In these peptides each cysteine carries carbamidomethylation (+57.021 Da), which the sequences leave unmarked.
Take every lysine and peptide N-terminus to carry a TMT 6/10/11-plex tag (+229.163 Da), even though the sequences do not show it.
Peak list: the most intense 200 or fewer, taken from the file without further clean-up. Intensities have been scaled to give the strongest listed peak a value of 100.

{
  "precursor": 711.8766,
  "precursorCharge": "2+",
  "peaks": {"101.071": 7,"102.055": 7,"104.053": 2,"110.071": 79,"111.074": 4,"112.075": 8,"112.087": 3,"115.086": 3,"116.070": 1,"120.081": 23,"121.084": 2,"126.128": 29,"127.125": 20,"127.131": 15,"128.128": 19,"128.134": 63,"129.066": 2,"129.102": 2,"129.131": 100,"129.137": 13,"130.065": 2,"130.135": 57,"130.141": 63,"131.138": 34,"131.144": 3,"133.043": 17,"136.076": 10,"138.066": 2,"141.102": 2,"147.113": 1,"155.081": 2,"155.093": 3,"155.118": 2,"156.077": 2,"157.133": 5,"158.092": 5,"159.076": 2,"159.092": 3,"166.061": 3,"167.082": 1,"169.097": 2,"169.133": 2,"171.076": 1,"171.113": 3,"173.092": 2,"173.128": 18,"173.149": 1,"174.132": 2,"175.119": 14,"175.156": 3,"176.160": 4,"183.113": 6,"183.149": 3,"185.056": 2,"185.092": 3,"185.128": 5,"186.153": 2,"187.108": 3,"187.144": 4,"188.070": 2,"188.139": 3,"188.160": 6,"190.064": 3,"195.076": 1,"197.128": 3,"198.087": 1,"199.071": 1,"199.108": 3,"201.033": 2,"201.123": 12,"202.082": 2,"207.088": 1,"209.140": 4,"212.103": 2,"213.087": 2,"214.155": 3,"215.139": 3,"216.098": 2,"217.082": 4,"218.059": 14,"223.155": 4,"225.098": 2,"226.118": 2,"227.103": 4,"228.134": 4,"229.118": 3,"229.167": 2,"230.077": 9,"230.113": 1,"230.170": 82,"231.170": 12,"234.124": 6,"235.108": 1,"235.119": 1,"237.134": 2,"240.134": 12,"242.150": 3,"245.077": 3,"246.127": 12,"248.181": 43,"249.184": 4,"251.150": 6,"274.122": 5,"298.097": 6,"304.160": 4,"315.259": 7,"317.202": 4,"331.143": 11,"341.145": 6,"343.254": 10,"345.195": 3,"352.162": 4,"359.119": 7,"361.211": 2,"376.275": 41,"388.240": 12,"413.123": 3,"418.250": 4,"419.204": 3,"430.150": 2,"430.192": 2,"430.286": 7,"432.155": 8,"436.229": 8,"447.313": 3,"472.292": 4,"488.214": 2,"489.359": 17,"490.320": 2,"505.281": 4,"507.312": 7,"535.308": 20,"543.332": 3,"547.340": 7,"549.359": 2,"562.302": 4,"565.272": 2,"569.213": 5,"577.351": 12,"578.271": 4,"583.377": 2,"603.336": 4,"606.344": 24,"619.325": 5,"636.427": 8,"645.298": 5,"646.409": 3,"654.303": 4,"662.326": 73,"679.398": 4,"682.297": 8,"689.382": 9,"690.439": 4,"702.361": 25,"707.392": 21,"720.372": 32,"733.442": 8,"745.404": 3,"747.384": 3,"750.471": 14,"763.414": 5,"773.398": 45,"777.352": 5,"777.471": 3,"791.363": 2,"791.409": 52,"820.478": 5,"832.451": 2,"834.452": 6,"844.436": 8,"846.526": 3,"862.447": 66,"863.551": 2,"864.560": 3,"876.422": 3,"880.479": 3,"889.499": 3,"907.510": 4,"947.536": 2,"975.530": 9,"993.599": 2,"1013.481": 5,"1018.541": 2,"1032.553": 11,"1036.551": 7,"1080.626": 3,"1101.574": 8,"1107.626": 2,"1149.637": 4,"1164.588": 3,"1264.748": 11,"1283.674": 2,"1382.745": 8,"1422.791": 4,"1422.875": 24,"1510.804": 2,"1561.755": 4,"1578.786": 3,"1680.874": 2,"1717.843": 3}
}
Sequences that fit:
1) STSGGTAALGCLV [0.99]
Molecular formula: C56[13C]4H104N15[15N]O21S
Monoisotopic mass: 1421.7387 Da
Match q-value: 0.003
Measured neutral mass: 1421.739 Da
Fragment annotation:
reporter: 129.131
tag ion: 230.170
b8: 862.447
reporter: 128.134
reporter: 130.141
reporter: 130.135
b7: 791.409
b7-H2O: 773.398
reporter: 131.138
b6: 720.372
reporter: 126.128
b6-H2O: 702.361
reporter: 127.125
reporter: 128.128
immonium C(cam): 133.043
reporter: 127.131
reporter: 129.137
y2: 231.170
int. LGC: 331.143
b10: 1032.553
b9: 975.530
b8-H2O: 844.436
a8: 834.452
b5: 619.325
a7: 763.414
b1: 317.202
b2: 418.250
b4: 562.302
b3: 505.281
reporter: 131.144
int. ALG: 242.150
int. GTA-H2O: 212.103
int. SGG: 202.082
a9: 947.536
int. GGT: 216.098
int. GGT-H2O: 198.087
int. GTA: 230.113

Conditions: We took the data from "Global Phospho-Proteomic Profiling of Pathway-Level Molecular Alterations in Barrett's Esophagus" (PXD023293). Source species: Homo sapiens. The sample: material: esophageal biopsy; multiplexed: Barrett's esophagus, paired adjacent normal and non-Barrett's control biopsies. The proteins were cleaved with trypsin. The mass spectrometer used for acquisition was Q Exactive HF-X. Multiply charged fragments may be listed at their singly charged m/z, since the data were charge-deconvoluted.